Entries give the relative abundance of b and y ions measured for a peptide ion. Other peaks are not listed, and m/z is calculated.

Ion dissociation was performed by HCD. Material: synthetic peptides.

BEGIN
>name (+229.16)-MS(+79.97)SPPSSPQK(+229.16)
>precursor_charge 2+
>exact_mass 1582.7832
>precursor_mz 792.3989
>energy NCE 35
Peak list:
361.211  64 b1
376.276  51 y1
436.756  2 y6^2+
485.282  19 y7^2+
504.334  7 y2
528.209  12 b2
601.387  100 y3
612.297  4 y9^2+
615.241  10 b3
688.419  25 y4
775.451  10 y5
872.504  31 y6
969.557  76 y7
1056.589  26 y8
END

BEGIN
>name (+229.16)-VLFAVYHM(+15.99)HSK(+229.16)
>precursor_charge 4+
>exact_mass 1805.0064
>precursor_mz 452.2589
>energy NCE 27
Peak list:
232.158  3 y2^2+
295.492  4 y5^3+
300.687  3 y3^2+
329.239  22 b1
349.846  14 y6^3+
374.205  13 y4^2+
376.276  15 y1
382.869  14 y7^3+
406.548  9 y8^3+
442.323  88 b2
442.734  54 y5^2+
448.576  2 b9^3+
455.571  5 y9^3+
463.308  22 y2
477.587  2 b10^3+
493.266  5 y10^3+
524.266  100 y6^2+
530.313  1 b7^2+
573.800  55 y7^2+
589.391  65 b3
600.367  15 y3
603.831  2 b8^2+
609.319  45 y8^2+
660.428  64 b4
672.360  1 b9^2+
682.853  5 y9^2+
747.402  5 y4
759.497  12 b5
922.560  1 b6
END

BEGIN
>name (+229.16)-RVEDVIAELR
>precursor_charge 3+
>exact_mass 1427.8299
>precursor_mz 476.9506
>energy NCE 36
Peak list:
175.119  31 y1
193.639  8 b1^2+
288.203  65 y2
307.695  17 b3^2+
365.208  100 b4^2+
414.742  19 b5^2+
417.246  6 y3
471.285  26 b6^2+
488.283  29 y4
506.803  28 b7^2+
571.324  32 b8^2+
601.367  17 y5
614.382  1 b3
627.866  3 b9^2+
700.435  19 y6
729.409  7 b4
815.462  4 y7
828.478  6 b5
941.562  3 b6
944.505  1 y8
1012.599  3 b7
1043.573  1 y9
1141.641  2 b8
END

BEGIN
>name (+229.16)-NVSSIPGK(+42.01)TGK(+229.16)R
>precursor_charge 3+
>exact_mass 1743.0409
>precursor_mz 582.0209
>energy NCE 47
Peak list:
175.119  44 y1
295.203  3 y3^2+
344.213  100 b1
345.727  3 y4^2+
443.282  46 b2
507.816  36 y7^2+
530.314  63 b3
564.359  2 y8^2+
617.346  88 b4
651.391  6 y10^2+
690.446  6 y4
700.925  4 y11^2+
730.430  19 b5
785.472  6 b11^2+
884.504  2 b7
917.573  9 y6
1014.626  54 y7
1127.710  3 y8
1214.742  4 y9
1301.774  7 y10
END

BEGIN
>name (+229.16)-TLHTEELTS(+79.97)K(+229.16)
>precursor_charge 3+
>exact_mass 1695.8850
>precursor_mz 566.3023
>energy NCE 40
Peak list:
272.141  2 y2^2+
291.184  65 b3^2+
331.218  30 b1
341.708  49 b4^2+
376.276  49 y1
406.229  47 b5^2+
444.302  100 b2
470.750  53 b6^2+
527.293  4 b7^2+
543.274  9 y2
581.361  37 b3
682.409  3 b4
757.406  3 y4
811.451  7 b5
940.494  7 b6
END

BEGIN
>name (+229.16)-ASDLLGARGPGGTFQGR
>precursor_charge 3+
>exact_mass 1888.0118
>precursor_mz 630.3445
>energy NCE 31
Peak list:
175.119  17 y1
232.140  4 y2
301.207  7 b1
360.199  2 y3
388.239  2 b2
410.209  8 y8^2+
438.720  8 y9^2+
503.266  74 b3
507.301  38 b8^2+
516.770  2 y10^2+
535.811  7 b9^2+
552.289  3 y11^2+
580.800  5 y12^2+
608.315  2 y5
612.849  4 b11^2+
616.350  41 b4
637.342  4 y13^2+
641.359  7 b12^2+
665.337  5 y6
691.883  21 b13^2+
693.884  100 y14^2+
722.358  7 y7
729.434  17 b5
765.417  21 b14^2+
786.456  11 b6
794.913  14 y16^2+
819.411  18 y8
829.447  19 b15^2+
857.493  9 b7
857.957  23 b16^2+
876.432  41 y9
END